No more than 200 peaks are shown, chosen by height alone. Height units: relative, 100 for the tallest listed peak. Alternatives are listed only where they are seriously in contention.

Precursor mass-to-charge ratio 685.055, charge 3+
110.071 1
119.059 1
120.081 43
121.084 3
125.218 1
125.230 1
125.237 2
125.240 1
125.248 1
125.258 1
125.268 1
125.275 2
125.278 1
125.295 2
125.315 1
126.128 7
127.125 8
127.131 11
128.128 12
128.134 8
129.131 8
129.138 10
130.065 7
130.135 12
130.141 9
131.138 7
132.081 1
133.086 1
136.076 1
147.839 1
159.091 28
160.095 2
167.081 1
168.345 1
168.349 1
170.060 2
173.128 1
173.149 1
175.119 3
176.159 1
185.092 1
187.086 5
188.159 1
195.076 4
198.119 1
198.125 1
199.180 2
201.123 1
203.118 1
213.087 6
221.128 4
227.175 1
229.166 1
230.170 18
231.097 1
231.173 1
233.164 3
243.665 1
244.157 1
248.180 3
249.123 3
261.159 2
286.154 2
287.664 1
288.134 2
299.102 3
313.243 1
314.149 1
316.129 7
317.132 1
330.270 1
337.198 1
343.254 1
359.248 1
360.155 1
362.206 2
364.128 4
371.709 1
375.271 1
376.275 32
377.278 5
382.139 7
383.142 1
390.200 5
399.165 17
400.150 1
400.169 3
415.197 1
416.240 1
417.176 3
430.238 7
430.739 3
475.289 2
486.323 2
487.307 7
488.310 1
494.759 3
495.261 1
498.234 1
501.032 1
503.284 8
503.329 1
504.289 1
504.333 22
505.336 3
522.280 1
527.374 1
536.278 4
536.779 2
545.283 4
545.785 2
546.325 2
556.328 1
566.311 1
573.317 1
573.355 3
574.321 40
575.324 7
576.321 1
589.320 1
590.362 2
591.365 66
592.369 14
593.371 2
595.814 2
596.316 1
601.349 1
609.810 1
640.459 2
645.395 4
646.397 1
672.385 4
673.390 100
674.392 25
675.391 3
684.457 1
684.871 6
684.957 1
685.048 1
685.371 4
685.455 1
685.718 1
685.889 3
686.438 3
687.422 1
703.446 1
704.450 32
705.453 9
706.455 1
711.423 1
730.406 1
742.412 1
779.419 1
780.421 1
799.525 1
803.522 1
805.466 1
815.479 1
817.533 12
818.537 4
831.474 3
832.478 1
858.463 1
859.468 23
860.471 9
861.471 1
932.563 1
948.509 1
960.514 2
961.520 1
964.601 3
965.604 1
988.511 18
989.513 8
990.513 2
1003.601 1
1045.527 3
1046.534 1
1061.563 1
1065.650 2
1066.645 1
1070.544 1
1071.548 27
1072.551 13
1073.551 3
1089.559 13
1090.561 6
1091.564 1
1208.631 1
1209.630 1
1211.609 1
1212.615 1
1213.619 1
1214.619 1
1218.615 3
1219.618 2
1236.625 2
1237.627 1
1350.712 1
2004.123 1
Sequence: (+229.16)-C(+57.02)LAVWETFLLSQK(+229.16) [0.99]
Calculated mass: 2052.1484 Da; Explained intensity: 83%; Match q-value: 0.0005; Protein match: Sorting nexin 7 (SNX7, A0A8C5C9E2); Location: 437-449; Organism: Gadus morhua; Stretches of unproven order: none
Annotated peaks: 120.081: immonium F, 121.084: immonium F 13C, 126.128: reporter ion, 127.125: reporter ion, 127.131: reporter ion, 128.128: reporter ion, 128.134: reporter ion, 129.131: reporter ion, 129.138: reporter ion, 130.135: reporter ion, 130.141: reporter ion, 131.138: reporter ion, 159.091: immonium W, 160.095: immonium W 13C, 173.128: int. LS-CO, 199.180: int. LL-CO, 201.123: int. LS, 213.087: int. ET-H2O, 221.128: int. TF-CO, 227.175: int. LL, 230.170: tag ion, 231.097: int. ET, 231.173: tag ion 13C, 233.164: int. FL-CO, 244.157: y2-NH3²⁺, 249.123: int. TF, 261.159: int. FL, 286.154: int. VW, 288.134: int. WE-CO, 316.129: int. WE, 317.132: int. WE 13C, 359.248: y1-NH3, 362.206: a1, 376.275: y1, 377.278: y1 13C, 390.200: b1, 399.165: int. WET-H2O, 400.169: int. WET-H2O 13C, 415.197: int. VWE, 417.176: int. WET, 475.289: a2, 486.323: y2-H2O, 487.307: y2-NH3, 488.310: y2-NH3 13C, 503.284: b2, 504.289: b2 13C, 504.333: y2, 505.336: y2 13C, 546.325: a3, 573.355: y3-H2O, 574.321: b3, 575.324: b3 13C, 591.365: y3, 592.369: y3 13C, 593.371: y3 13C2, 645.395: a4, 646.397: a4 13C, 673.390: b4, 674.392: b4 13C, 675.391: b4 13C2, 686.438: y4-H2O, 687.422: y4-NH3, 704.450: y4, 705.453: y4 13C, 706.455: y4 13C2, 799.525: y5-H2O, 817.533: y5, 818.537: y5 13C, 831.474: a5, 832.478: a5 13C, 859.468: b5, 860.471: b5 13C, 861.471: b5 13C2, 960.514: a6, 961.520: a6 13C, 964.601: y6, 965.604: y6 13C, 988.511: b6, 989.513: b6 13C, 990.513: b6 13C2, 1061.563: a7, 1065.650: y7, 1066.645: y7 13C, 1071.548: b7-H2O, 1072.551: b7-H2O 13C, 1073.551: b7-H2O 13C2, 1089.559: b7, 1090.561: b7 13C, 1091.564: b7 13C2, 1208.631: a8, 1209.630: a8 13C, 1218.615: b8-H2O, 1219.618: b8-H2O 13C, 1236.625: b8, 1237.627: b8 13C

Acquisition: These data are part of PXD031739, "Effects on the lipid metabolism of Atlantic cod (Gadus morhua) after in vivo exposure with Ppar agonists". The sample comes from Gadus morhua. Liver lysed in urea, trypsin digested, TMT 10-plex labelled, high-pH reversed-phase fractionated into 8 fractions, 2-hour nano-LC gradient, Q Exactive HF. Experimental condition: material: liver. enzyme=trypsin. Fragmentation was carried out by HCD.